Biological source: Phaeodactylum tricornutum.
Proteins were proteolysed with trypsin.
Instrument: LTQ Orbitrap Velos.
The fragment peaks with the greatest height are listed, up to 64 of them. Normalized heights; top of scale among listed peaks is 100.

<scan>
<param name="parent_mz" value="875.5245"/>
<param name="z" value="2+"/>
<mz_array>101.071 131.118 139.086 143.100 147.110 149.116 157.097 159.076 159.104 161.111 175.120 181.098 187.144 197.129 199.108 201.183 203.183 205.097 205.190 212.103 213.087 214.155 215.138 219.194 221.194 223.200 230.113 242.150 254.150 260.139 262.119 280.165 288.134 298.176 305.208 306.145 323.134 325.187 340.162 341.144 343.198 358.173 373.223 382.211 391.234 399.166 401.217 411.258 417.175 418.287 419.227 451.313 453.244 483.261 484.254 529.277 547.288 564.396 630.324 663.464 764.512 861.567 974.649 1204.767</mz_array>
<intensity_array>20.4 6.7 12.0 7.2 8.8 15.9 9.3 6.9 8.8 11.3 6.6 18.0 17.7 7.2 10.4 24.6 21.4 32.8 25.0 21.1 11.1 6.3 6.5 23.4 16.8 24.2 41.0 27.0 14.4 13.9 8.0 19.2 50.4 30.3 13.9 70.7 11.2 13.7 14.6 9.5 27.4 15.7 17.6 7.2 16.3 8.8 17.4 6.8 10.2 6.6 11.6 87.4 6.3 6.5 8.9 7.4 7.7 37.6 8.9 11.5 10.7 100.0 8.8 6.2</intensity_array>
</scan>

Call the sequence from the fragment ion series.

The precursor has m/z 875.5245 and charge 2+, which gives a neutral mass of 1749.034 Da.

The y series is read from the C-terminus and starts from water plus a proton (19.018):
y1 451.313: +432.295 = K(+304.21)
y2 564.396: +113.083 = L/I
y3 663.464: +99.068 = V
y4 764.512: +101.048 = T
y5 861.567: +97.055 = P
y6 974.649: +113.082 = L/I
Remainder from the last y ion to MH+: 775.39 = a stretch that the mass alone does not identify

b series read N-terminus first; origin at a proton (1.007):
b2 205.097: +204.090 = perhaps F + G (order unknown)
b3 306.145: +101.048 = T
b4 419.227: +113.082 = L/I
b5 547.288: +128.061 = Q

From b 547.288, y 974.649 and the neutral mass: 229.11 = perhaps Q + T (order unknown)

What the steps support is [204.090 Da]TLQ[229.11 Da]LPTVLK[iTRAQ8plex]; they leave the rest open. L = Leu or Ile.

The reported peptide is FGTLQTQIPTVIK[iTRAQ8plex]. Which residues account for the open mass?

204.090 = FG (calculated 204.090)
229.11 = TQ (calculated 229.106)
The peptide's calculated mass is 1749.034 Da.

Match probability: 0.99
Assignments: 861.567 (y5); 451.313 (y1); 306.145 (b3); 288.134 (b3-H2O); 564.396 (y2); 205.097 (b2); 298.176 (int PTV); 343.198 (int TLQ); 101.071 (immonium Q); 280.165 (int PTV-H2O); 401.217 (b4-H2O); 391.234 (a4); 358.173 (int QTQ); 340.162 (int QTQ-H2O); 325.187 (int TLQ-H2O); 419.227 (b4); 663.464 (y3); 764.512 (y4); 630.324 (b6-H2O); 974.649 (y6); 547.288 (b5); 529.277 (b5-H2O); 411.258 (int IPTV)